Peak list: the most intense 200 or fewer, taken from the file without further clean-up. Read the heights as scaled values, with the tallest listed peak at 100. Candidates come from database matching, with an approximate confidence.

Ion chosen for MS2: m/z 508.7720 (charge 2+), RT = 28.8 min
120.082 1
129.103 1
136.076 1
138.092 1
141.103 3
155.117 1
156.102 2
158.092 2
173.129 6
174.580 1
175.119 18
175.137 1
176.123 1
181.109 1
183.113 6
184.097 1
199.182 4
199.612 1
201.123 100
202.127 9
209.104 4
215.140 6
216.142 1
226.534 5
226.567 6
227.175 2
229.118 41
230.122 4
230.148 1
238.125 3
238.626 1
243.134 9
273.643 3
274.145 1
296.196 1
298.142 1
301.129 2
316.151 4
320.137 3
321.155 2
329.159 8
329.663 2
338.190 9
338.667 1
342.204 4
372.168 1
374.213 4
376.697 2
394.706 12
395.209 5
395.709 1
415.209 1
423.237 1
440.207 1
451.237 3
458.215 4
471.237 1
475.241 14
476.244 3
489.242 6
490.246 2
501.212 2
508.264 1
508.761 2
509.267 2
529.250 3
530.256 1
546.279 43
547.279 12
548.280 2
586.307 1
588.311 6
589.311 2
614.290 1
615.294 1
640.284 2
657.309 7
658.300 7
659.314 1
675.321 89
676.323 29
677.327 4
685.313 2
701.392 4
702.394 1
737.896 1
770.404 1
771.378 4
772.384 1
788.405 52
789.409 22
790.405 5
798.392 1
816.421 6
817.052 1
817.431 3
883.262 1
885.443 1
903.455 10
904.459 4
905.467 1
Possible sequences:
1) ISDLVDAQR | confident, 99%
Theoretical neutral mass: 1015.5298 Da
Precursor mass error: -0.4 ppm
Order not fixed by the main ion series: A7-Q8
Peak labels: {"175.119": "y1+", "374.213": "y3+", "489.242": "y4+", "588.311": "y5+", "701.392": "y6+", "816.421": "y7+", "903.455": "y8+", "201.123": "b2+", "316.151": "b3+", "158.092": "y1-NH3+", "885.443": "y8-H2O+", "183.113": "b2-H2O+", "298.142": "b3-H2O+", "173.129": "a2+", "176.123": "y1+ isotope", "202.127": "b2+ isotope", "490.246": "y4+ isotope", "589.311": "y5+ isotope", "702.394": "y6+ isotope", "817.431": "y7+ isotope", "904.459": "y8+ isotope", "905.467": "y8+ 2nd isotope"}
Probable second peptide in the scan: DLIEAHYR [z=2] - b2+ 229.118, b3+ 342.204, y3+ 475.241, y4+ 546.279, y5+ 675.321, y6+ 788.405

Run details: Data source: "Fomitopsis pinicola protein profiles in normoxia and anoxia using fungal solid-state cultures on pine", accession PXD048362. The biological source of the sample is Fomitopsis pinicola. Proteins were subjected to digestion with trypsin. Acquired on Orbitrap Exploris 480.